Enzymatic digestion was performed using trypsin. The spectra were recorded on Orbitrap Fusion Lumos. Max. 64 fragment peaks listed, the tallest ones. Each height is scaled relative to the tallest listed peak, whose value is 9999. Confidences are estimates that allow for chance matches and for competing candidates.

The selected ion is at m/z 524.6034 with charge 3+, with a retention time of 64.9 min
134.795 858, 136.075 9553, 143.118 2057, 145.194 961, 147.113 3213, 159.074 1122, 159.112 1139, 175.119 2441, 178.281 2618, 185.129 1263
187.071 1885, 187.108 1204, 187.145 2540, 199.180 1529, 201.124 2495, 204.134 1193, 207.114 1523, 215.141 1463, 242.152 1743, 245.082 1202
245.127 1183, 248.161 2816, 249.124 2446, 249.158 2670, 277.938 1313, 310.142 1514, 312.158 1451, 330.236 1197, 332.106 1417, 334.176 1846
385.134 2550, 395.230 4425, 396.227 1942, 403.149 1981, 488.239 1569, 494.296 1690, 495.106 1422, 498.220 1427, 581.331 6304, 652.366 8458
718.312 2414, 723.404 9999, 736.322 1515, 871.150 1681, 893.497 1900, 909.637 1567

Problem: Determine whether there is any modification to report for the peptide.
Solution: Yes, record deamidation on N2 and deamidation on N3.

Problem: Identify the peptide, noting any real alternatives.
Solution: AN(+0.98)N(+0.98)TIYGLAASVFTK
Reliability: 0.98

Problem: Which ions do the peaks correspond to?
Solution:
* 136.075 = imm Y
* 147.113 = y1
* 159.074 = a2
* 159.112 = int(SV-28)
* 185.129 = int(LA)
* 187.071 = b2
* 187.108 = int(SV)
* 187.145 = int(TI-28)
* 215.141 = int(TI)
* 242.152 = int(GLA)
* 248.161 = y2
* 249.124 = int(FT)
* 332.106 = int(N(+0.98)N(+0.98)T)
* 334.176 = int(IYG)
* 385.134 = b4-18
* 395.230 = y3
* 403.149 = b4
* 494.296 = y4
* 498.220 = b5-18
* 581.331 = y5
* 652.366 = y6
* 718.312 = b7-18
* 723.404 = y7
* 736.322 = b7
* 893.497 = y9

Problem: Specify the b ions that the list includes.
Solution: b2, b4 and b7.

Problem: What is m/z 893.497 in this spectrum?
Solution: The annotation at m/z 893.497 is y9, which stands for the last 9 residues (GLAASVFTK), charge 1+.

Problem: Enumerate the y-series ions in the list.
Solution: y1, y2, y3, y4, y5, y6, y7 and y9.